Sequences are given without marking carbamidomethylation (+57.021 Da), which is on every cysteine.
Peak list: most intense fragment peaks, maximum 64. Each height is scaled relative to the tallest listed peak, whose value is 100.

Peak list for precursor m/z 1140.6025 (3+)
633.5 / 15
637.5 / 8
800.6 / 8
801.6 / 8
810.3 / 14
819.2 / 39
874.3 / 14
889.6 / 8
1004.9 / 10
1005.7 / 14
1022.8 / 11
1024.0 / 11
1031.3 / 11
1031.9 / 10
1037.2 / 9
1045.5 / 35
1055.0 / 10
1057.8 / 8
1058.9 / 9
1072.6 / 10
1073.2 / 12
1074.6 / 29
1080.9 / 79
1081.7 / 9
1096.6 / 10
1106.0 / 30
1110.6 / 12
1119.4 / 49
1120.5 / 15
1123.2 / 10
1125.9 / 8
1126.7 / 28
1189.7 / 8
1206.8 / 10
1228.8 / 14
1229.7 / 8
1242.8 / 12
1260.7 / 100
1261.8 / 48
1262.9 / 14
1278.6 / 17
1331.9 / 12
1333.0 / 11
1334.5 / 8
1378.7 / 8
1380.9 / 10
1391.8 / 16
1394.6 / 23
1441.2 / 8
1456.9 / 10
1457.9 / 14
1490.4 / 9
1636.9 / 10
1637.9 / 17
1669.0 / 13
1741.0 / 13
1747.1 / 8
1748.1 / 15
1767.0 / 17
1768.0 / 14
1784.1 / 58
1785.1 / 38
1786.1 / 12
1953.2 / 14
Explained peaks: 633.5 (y7), 1005.7 (y11), 1260.7 (y14 +PGT), 1331.9 (y15 +A), 1636.9 (y18 +PAH), 819.2 (y18++), 874.3 (y27+++), 1490.4 (y30++ +PVY), 637.5 (b6), 800.6 (b7 +Y), 1228.8 (b11), 1456.9 (b13 +ID), 1669.0 (b15 +VL), 1784.1 (b16 +D), 1045.5 (b19++ +PAH), 1080.9 (b20++ +A), 1394.6 (b27++), 1242.8 (y14-H2O), 1031.3 (y22-H2O++), 1767.0 (b16-NH3), 1096.6 (y23++ or b10-NH3), 1229.7 (b11 13C), 1261.8 (y14 13C), 1333.0 (y15 13C), 1768.0 (b16-NH3 13C), 1785.1 (b16 13C)
Match: [Carbamyl]-LAGRPVYVTIDIDVLDPAHAPGTGTVDAGGITSK
Confidence in the match: speculative
Neutral mass: 3418.786 Da

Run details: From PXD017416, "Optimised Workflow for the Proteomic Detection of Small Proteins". The origin of the sample is Bacillus subtilis subsp. subtilis str. 168. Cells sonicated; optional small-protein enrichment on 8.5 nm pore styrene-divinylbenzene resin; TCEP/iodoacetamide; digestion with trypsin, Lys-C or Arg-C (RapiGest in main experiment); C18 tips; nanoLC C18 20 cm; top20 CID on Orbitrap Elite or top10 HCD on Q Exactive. Sample details: strain: 168 trp+; material: cells; extract: Lys-C digest; method: LTQ Orbitrap Elite, CID. enzyme=trypsin. The spectra were recorded with CID fragmentation. Fragment tolerance: 0.5 m/z.